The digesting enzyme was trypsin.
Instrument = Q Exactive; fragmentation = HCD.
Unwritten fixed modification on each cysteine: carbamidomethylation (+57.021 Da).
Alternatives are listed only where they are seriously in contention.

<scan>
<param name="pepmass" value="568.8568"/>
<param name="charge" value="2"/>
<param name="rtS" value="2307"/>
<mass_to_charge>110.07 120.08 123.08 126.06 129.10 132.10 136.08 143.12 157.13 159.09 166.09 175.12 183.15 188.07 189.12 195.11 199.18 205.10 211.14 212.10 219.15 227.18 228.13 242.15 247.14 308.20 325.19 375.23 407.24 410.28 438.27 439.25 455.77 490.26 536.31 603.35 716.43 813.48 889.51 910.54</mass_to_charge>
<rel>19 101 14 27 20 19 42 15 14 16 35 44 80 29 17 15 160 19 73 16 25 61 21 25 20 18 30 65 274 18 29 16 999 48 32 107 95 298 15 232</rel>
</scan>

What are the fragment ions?
175.12 is y(1), 183.15 is LP-CO internal, 195.11 is PP internal, 199.18 is a(2), 211.14 is LP internal, 227.18 is b(2), 308.20 is LPP internal, 375.23 is y(3), 407.24 is y(7) 2+, 439.25 is PLID internal, 455.77 is y(8) 2+, 490.26 is y(4), 536.31 is PPLID internal, 603.35 is y(5), 716.43 is y(6), 813.48 is y(7), 910.54 is y(8)

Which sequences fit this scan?
1. LLPPLIDTVR, 99%

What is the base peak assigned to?
m/z 455.77 is due to y(8) 2+, that is, the last 8 residues (PPLIDTVR), charge 2+.

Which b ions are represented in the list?
b2.